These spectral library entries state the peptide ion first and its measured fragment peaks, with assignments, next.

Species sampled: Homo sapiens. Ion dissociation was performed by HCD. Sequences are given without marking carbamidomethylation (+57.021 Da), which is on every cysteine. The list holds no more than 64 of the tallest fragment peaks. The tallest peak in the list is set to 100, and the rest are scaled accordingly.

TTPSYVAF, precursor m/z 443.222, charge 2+
120.081 | 58 imm F
130.087 | 11
136.076 | 7 imm Y
157.098 | 7
159.077 | 2
166.087 | 100 y1+
167.092 | 4
171.113 | 2 internal VA
171.150 | 3
175.108 | 19 a2+
185.092 | 6 b2-H2O+
185.165 | 2
191.118 | 5
202.119 | 2
203.103 | 18 b2+
213.160 | 4
219.114 | 2 y2-H2O+
231.171 | 3
235.145 | 2 internal YV-CO
237.124 | 37 y2+
263.140 | 2 internal YV
284.160 | 2
312.227 | 2
320.162 | 2
330.146 | 14 internal PSY-H2O
333.732 | 6
348.156 | 22 internal PSY
355.197 | 2
365.183 | 2
419.233 | 13
421.207 | 2 internal SYVA
429.210 | 2
431.192 | 3
447.225 | 26 internal PSYV
465.237 | 2
488.211 | 2
490.268 | 6
496.219 | 2
500.252 | 8
514.231 | 7
518.263 | 20 internal PSYVA
530.262 | 4
532.241 | 12 b5-H2O+
539.264 | 3
548.274 | 2
550.252 | 6 b5+
555.196 | 2
586.284 | 2 y5+
587.284 | 6
596.273 | 2
601.301 | 4
613.299 | 15
619.307 | 2
631.310 | 16 b6-H2O+
649.321 | 10 b6+
658.319 | 5
666.318 | 2
666.448 | 5
667.459 | 2
683.341 | 11 y6+
684.338 | 14
686.347 | 8
702.347 | 10 b7-H2O+
720.361 | 4 b7+
Conf.: 0.98

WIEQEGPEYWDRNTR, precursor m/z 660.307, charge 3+
141.101 | 12
143.117 | 4
144.080 | 4
147.112 | 7
155.081 | 8 internal GP
157.097 | 16
158.963 | 8
159.079 | 3
159.092 | 63 imm W
170.060 | 40
171.112 | 4
175.119 | 35 y1+
187.086 | 19
200.143 | 25
210.127 | 4
212.102 | 6
215.138 | 4
227.102 | 10 internal PE
227.154 | 19
228.134 | 47
240.098 | 17 internal EQ-H2O
255.149 | 63
258.108 | 7 internal EQ
267.149 | 4
272.175 | 100 a2+
273.658 | 8 y4++
283.143 | 16
284.123 | 8 internal EGP
300.170 | 14 b2+
327.202 | 11
390.210 | 12 y3+
395.155 | 7
489.757 | 8
505.746 | 17 y7++
514.271 | 12
524.194 | 6
529.282 | 7 y4-NH3+
546.314 | 24 y4+
547.310 | 17
566.843 | 3
579.325 | 9
618.793 | 17 y9++
638.309 | 4 y10-H2O++
638.790 | 10 y10-NH3++
644.315 | 13 y5-NH3+
647.301 | 62 y10++
653.326 | 10
702.825 | 7 y11-H2O++
711.821 | 21 y11++
758.329 | 7
767.343 | 17 y12-NH3++
767.832 | 17
775.858 | 14 y12++
776.352 | 23
830.387 | 16 y6-NH3+
831.372 | 42 y13-H2O++
840.374 | 74 b7+
868.462 | 76
888.410 | 4 y14-NH3++
896.918 | 30 y14++
979.481 | 8
993.451 | 13 y7-NH3+
996.524 | 10
1276.567 | 7 y10-NH3+
Conf.: 0.99

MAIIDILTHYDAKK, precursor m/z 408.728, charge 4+
110.072 | 31 imm H
129.103 | 100 y1-H2O+
130.070 | 21
130.087 | 37 y1-NH3+
147.113 | 54 y1+
157.134 | 53 internal AI-CO
173.627 | 28 y3++
175.091 | 57 a2+
185.129 | 23 internal AI
187.145 | 16 internal LT-CO
195.088 | 13
199.181 | 42 internal II-CO
200.140 | 21 internal AK
201.122 | 38 internal ID-CO
203.086 | 99 b2+
215.139 | 11 internal LT
222.088 | 9
227.176 | 13 internal II
229.119 | 34 internal ID
239.115 | 42 internal TH
250.989 | 9
271.149 | 8
275.209 | 10 y2+
301.131 | 13 internal HY
316.170 | 94 b3+
318.113 | 11
342.204 | 43 internal IID
346.246 | 40 y3+
352.200 | 14 internal LTH
360.161 | 9
372.196 | 17 y6-H2O++
381.202 | 80 y6++
398.148 | 10
401.260 | 8 a4+
402.178 | 9 internal THY
413.241 | 13 internal AIID
416.158 | 23 internal HYD
422.722 | 13 y7-H2O++
429.254 | 12 b4+
431.197 | 29
431.726 | 78 y7++
461.274 | 17 y4+
478.230 | 8 internal YDAK
479.263 | 20 y8-H2O++
487.196 | 11 internal HYDA
488.268 | 93 y8++
517.206 | 23 internal THYD
544.283 | 39 b5+
544.811 | 10 y9++
545.301 | 18
588.243 | 13
593.820 | 8
602.323 | 31 y10++
615.290 | 18
624.337 | 74 y5+
630.290 | 13
658.866 | 28 y11++
701.325 | 9
716.342 | 18
743.386 | 8
761.395 | 45 y6+
829.425 | 11
862.447 | 46 y7+
975.533 | 18 y8+
Conf.: 0.99

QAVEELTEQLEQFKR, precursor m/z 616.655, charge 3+
129.065 | 20
129.102 | 92
130.086 | 39
136.076 | 49
147.113 | 58
154.097 | 20
155.082 | 34
166.061 | 19
172.108 | 31 a2+
175.119 | 77 y1+
182.092 | 37 b2-H2O+
197.128 | 22 internal LT-H2O
200.102 | 26 b2+
201.123 | 25 internal VE-CO
207.123 | 20
213.086 | 24 internal TE-H2O
215.138 | 28 internal LT
229.118 | 42 internal VE
230.149 | 25
231.097 | 36 internal TE
235.119 | 82
240.097 | 17
241.081 | 22 internal EE-H2O
243.133 | 17 internal EL
254.149 | 24
259.092 | 44 internal EE
281.160 | 25 b3-H2O+
282.144 | 25 b3-NH3+
285.134 | 19
299.171 | 17 b3+
303.213 | 24 y2+
358.161 | 28 internal VEE
359.158 | 18 internal TEQ
363.699 | 29
368.188 | 19
410.202 | 24 b4-H2O+
437.202 | 19
442.892 | 20
450.281 | 33 y3+
466.254 | 21 y7-NH3++
497.212 | 27
530.282 | 28 y8-H2O++
539.240 | 66 b5-H2O+
578.342 | 57 y4+
589.342 | 38
589.813 | 30 y9++
594.801 | 27
652.330 | 35 b6-H2O+
663.333 | 25
707.381 | 100 y5+
711.866 | 16
729.349 | 32
735.364 | 23
820.464 | 88 y6+
882.412 | 17 b8-H2O+
892.413 | 25
931.501 | 28 y7-NH3+
948.528 | 53 y7+
1042.522 | 17
1060.551 | 17
1077.566 | 50 y8+
1178.609 | 48 y9+
1179.626 | 30
1180.611 | 16
Conf.: 0.99